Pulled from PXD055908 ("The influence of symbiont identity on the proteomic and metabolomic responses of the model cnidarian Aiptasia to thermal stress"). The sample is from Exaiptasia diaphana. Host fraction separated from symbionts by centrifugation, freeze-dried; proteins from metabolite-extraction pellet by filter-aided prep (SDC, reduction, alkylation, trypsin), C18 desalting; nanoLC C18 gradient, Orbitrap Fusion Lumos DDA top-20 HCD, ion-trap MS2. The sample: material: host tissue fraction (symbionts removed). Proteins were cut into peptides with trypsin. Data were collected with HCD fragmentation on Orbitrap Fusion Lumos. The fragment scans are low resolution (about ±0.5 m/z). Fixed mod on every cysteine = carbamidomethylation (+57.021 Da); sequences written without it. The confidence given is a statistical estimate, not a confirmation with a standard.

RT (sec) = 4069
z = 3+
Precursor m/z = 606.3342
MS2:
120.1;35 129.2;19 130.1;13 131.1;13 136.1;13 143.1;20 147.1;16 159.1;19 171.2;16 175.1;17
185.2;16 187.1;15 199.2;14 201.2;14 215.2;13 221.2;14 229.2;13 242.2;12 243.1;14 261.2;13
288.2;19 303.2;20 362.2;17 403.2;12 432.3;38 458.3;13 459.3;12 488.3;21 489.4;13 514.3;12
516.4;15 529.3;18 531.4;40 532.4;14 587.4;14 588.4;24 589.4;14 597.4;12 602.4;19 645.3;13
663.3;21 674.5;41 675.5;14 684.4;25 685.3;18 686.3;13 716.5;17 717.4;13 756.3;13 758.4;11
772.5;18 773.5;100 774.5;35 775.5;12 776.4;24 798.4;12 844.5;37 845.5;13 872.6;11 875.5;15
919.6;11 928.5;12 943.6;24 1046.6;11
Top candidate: AAVTDALESSVVSVDLLK 99%
Mods: none | Elemental formula: C79H137N19O29 | Precursor mass error: -1.2 ppm | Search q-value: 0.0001 | Protein's organism: Exaiptasia diaphana | Observed mass: 1815.981 Da | Residues whose order the peaks leave open: T4-D5
Identified fragments: {"y1": 147.1, "y3^2+": 187.1, "y4": 488.3, "y5": 587.4, "y6": 674.5, "y7": 773.5, "y8": 872.6, "y10": 1046.6, "y11^2+": 588.4, "b2": 143.1, "b3": 242.2, "b5": 458.3, "b6": 529.3, "y1-18": 129.2, "y6 M+1": 675.5, "y7 M+1": 774.5}